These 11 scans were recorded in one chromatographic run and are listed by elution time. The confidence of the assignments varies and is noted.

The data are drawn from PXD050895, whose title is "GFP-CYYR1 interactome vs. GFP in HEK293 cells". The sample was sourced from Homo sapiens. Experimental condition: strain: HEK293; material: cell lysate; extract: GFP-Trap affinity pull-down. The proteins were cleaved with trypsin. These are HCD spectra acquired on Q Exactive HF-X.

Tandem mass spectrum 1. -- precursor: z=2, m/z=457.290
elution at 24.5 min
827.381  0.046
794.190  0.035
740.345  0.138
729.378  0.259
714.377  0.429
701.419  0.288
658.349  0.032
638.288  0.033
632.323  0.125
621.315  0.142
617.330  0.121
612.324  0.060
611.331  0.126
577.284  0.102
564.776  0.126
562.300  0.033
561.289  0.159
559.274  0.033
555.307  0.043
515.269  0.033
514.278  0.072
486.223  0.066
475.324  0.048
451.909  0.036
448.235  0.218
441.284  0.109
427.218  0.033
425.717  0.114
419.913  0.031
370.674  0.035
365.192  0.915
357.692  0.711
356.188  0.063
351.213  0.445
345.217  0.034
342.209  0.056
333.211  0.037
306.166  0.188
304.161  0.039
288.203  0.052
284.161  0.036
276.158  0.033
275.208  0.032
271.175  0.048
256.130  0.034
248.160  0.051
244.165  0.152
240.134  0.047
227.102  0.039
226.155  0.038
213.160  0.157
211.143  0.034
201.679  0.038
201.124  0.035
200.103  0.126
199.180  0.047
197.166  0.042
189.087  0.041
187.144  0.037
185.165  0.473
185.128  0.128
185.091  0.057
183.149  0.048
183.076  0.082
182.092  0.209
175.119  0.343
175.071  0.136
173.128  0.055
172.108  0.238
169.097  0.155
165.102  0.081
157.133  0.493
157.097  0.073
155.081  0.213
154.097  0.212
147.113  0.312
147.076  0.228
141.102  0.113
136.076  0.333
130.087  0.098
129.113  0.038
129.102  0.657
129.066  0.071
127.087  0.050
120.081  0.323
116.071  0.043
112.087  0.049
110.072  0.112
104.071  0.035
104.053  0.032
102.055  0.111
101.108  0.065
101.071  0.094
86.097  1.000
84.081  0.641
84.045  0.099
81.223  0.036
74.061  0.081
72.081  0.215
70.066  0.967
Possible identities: unknown
Neutral mass: 912.565 Da

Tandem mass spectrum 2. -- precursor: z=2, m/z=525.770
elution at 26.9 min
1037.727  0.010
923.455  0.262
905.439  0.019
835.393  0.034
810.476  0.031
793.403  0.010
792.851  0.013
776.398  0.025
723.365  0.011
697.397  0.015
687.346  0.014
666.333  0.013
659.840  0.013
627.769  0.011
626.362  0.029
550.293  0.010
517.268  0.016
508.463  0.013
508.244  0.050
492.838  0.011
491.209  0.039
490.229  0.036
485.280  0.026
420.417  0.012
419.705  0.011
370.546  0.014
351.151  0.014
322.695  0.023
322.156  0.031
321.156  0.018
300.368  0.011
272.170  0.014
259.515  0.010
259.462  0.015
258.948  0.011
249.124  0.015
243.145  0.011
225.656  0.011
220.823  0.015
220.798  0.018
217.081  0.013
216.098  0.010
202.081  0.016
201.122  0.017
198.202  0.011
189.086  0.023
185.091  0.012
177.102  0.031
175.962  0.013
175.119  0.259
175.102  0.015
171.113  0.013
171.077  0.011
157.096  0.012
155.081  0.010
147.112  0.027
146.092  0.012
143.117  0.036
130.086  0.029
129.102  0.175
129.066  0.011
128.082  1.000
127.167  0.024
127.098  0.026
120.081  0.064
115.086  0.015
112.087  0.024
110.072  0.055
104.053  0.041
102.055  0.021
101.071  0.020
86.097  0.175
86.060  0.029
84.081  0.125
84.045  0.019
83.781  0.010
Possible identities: no confident match
Neutral mass: 1049.525 Da

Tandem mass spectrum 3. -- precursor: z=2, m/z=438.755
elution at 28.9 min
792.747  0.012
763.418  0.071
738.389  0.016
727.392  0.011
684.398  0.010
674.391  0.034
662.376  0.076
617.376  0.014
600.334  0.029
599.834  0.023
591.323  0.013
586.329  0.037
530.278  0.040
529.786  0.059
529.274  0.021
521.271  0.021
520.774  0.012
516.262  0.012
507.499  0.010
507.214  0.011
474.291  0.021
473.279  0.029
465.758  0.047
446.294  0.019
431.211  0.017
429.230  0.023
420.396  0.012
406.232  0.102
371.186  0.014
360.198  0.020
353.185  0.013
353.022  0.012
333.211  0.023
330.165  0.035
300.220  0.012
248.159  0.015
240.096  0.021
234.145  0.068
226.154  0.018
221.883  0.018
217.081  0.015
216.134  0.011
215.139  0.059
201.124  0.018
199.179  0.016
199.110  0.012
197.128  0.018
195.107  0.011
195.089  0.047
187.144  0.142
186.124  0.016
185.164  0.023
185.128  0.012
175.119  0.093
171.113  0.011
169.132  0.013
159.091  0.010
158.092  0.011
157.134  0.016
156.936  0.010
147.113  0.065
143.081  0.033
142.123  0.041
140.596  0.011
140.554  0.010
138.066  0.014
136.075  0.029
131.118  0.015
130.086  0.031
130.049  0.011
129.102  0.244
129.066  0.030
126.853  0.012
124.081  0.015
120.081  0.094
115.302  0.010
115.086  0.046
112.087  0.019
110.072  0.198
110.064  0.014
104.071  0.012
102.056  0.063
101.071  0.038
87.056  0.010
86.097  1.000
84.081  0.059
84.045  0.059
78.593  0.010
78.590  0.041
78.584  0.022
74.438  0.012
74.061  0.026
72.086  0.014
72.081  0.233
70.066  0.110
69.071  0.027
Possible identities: {"LTDTLVSK": "toss-up", "ITSELVSK": "long shot"}
Neutral mass: 875.495 Da
Labelled peaks, assuming the first: 72.08: imm. V | 74.06: imm. T | 84.08: imm. K-NH3 | 86.10: imm. L/I | 129.10: y1-H2O | 130.09: y1-NH3 | 147.11: y1 | 187.14: a2 | 197.13: b2-H2O | 215.14: b2 | 216.13: y2-H2O | 217.08: int TD | 234.15: y2 | 330.17: b3 | 333.21: y3 | 431.21: b4 | 446.29: y4 | 662.38: y6 | 763.42: y7

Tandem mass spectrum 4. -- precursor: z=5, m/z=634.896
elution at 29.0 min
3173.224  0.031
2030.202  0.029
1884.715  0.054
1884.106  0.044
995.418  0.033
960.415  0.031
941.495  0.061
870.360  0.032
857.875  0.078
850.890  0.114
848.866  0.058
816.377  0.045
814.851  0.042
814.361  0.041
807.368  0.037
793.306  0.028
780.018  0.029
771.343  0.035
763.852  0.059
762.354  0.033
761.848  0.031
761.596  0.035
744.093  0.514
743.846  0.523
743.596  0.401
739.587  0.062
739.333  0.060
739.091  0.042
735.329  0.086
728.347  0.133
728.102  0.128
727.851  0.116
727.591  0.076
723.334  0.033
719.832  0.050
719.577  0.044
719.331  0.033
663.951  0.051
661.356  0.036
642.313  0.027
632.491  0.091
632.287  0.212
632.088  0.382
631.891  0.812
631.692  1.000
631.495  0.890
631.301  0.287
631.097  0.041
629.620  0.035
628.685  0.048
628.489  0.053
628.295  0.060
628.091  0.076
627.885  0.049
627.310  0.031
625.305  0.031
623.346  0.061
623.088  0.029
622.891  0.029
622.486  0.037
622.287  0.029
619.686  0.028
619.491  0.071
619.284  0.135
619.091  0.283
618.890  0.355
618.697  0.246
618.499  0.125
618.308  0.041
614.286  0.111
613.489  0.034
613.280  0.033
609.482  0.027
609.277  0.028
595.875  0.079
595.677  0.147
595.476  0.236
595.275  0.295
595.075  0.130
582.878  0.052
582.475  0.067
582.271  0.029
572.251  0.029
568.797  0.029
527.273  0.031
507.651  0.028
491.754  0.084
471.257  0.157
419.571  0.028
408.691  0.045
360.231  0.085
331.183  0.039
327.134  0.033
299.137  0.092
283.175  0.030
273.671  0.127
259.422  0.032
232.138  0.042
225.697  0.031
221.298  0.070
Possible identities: unknown
Neutral mass: 3169.444 Da

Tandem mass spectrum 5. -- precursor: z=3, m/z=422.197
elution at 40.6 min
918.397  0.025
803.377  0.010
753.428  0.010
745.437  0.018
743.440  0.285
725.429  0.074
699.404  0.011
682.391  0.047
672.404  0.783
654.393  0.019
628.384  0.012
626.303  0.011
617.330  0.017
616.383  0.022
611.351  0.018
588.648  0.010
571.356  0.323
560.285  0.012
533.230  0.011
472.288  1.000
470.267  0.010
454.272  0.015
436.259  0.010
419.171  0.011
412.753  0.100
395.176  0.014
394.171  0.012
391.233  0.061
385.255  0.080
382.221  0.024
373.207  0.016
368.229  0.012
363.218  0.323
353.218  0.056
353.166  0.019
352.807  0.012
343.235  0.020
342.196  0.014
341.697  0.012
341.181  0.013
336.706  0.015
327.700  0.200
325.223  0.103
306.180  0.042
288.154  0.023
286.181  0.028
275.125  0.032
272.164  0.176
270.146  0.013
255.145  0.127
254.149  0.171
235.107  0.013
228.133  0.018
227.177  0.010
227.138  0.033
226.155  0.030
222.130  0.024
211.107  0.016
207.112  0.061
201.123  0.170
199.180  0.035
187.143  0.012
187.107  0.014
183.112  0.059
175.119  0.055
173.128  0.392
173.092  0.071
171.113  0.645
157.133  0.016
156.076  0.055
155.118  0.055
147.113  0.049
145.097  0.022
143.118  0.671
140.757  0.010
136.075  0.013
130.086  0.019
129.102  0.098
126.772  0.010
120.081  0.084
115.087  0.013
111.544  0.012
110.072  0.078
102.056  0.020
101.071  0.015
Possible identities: no confident match
Neutral mass: 1263.569 Da
Some peaks fit a peptide that may have been co-isolated: VATVSLPR (2+, m/z 421.76): 171.11: b2 | 175.12: y1 | 385.26: y3 | 472.29: y4 | 571.36: y5 | 672.40: y6 | 743.44: y7

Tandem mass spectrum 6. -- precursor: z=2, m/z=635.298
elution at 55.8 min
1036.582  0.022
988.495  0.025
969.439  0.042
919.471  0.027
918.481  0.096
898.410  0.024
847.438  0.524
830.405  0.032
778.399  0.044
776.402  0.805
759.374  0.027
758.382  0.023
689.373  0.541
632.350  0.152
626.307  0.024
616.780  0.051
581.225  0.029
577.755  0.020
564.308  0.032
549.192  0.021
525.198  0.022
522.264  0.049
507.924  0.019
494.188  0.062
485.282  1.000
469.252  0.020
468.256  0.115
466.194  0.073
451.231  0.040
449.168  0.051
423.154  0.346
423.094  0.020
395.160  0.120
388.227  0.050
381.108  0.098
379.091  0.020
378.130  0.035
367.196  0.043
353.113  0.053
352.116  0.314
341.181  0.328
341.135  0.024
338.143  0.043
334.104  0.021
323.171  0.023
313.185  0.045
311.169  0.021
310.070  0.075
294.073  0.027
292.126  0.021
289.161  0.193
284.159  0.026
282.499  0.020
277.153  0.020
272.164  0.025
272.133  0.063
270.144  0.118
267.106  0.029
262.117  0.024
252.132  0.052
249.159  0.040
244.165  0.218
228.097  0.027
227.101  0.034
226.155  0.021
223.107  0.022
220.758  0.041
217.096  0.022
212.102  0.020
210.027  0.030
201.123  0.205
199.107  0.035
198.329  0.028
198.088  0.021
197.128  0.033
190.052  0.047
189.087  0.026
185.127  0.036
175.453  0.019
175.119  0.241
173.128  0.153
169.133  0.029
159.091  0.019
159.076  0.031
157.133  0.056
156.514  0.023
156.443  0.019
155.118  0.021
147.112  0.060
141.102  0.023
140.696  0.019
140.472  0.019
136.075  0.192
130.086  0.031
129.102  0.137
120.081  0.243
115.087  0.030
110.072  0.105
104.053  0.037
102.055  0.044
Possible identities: not identified
Neutral mass: 1268.581 Da

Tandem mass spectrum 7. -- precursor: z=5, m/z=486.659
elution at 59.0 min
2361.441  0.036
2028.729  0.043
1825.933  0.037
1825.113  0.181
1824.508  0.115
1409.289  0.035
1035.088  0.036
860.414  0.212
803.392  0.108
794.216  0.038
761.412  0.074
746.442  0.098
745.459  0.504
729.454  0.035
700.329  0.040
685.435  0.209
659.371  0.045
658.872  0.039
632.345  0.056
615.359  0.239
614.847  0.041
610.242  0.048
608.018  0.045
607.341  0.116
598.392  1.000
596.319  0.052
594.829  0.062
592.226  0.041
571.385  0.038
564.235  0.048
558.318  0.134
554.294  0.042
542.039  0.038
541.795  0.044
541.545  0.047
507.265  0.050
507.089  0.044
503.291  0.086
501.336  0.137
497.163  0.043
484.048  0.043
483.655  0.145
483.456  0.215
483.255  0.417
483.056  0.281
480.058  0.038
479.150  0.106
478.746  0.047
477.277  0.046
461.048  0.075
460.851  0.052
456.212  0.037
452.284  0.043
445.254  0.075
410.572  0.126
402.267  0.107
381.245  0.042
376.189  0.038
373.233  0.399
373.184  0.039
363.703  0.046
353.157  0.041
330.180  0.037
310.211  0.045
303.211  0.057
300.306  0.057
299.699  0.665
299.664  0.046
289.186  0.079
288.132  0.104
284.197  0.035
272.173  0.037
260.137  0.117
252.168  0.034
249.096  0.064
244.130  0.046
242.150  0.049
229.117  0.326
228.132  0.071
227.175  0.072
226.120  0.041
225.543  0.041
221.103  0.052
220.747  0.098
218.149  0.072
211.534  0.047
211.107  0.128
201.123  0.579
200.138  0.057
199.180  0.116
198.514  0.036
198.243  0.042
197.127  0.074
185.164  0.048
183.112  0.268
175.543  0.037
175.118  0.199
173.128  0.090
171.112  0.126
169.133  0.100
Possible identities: unknown
Neutral mass: 2428.259 Da
Some peaks fit a peptide that may have been co-isolated: EVFPVLAAK (2+, m/z 487.29): 218.15: y2 | 229.12: b2 | 289.19: y3 | 376.19: b3 | 501.34: y5 | 598.39: y6 | 745.46: y7

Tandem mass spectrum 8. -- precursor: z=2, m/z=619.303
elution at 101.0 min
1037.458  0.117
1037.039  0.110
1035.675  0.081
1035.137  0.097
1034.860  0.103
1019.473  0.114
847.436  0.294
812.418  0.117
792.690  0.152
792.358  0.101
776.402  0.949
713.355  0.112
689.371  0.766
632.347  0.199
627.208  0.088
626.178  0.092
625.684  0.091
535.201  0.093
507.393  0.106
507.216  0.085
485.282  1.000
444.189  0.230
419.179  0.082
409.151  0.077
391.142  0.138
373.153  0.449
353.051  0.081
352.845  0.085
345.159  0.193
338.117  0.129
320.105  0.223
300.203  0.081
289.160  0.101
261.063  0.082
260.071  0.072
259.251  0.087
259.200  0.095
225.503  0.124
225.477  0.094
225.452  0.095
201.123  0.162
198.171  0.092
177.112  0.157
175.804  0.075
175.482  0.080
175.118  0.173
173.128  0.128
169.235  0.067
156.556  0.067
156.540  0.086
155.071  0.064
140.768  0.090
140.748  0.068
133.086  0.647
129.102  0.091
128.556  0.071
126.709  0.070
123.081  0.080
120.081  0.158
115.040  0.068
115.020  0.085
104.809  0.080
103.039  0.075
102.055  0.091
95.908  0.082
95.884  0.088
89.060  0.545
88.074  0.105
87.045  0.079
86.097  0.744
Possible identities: unknown
Neutral mass: 1236.591 Da

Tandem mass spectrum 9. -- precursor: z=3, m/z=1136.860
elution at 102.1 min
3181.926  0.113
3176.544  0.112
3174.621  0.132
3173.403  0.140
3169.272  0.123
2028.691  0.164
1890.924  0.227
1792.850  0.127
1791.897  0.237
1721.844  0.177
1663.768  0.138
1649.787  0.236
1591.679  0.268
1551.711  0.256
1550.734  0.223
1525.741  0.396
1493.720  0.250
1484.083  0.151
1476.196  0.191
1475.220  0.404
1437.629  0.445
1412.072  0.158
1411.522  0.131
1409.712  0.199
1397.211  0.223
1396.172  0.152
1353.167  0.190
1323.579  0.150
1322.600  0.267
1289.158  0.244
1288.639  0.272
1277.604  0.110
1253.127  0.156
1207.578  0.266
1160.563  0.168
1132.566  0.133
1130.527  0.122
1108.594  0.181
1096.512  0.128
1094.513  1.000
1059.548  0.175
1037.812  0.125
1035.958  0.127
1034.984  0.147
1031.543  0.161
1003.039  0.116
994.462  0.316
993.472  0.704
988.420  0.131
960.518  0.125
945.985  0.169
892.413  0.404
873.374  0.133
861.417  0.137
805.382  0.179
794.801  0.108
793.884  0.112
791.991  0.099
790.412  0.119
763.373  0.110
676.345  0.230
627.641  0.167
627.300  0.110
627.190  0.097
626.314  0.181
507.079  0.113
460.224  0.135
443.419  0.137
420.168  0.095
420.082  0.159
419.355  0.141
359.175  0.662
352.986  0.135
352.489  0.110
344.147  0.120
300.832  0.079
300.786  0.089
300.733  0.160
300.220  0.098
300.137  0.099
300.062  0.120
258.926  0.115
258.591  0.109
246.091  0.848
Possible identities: unassigned
Neutral mass: 3407.558 Da

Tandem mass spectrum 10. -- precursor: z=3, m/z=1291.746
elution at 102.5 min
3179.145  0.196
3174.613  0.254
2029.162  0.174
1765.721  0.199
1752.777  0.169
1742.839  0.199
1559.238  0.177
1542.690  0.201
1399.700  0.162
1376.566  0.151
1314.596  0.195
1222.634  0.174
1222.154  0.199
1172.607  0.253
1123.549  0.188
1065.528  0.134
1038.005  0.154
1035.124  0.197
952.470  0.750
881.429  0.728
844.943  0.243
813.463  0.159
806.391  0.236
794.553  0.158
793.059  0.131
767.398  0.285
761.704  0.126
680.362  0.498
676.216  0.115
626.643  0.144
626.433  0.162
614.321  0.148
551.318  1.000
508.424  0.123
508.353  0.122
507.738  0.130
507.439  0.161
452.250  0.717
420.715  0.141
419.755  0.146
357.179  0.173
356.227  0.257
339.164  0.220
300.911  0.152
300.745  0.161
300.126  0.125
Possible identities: unassigned
Neutral mass: 3872.216 Da

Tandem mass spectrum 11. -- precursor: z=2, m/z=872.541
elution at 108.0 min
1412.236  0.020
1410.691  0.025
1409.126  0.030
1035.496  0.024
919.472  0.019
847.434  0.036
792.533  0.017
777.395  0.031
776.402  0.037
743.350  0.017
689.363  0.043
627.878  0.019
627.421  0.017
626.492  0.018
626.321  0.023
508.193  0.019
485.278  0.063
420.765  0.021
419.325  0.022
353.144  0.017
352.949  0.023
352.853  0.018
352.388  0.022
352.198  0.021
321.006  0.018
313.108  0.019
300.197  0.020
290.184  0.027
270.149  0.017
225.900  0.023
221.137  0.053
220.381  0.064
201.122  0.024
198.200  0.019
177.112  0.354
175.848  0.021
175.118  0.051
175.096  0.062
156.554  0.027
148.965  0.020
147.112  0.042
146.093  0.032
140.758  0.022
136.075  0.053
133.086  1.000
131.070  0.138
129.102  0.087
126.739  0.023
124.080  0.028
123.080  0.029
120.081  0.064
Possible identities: unidentified
Neutral mass: 1743.067 Da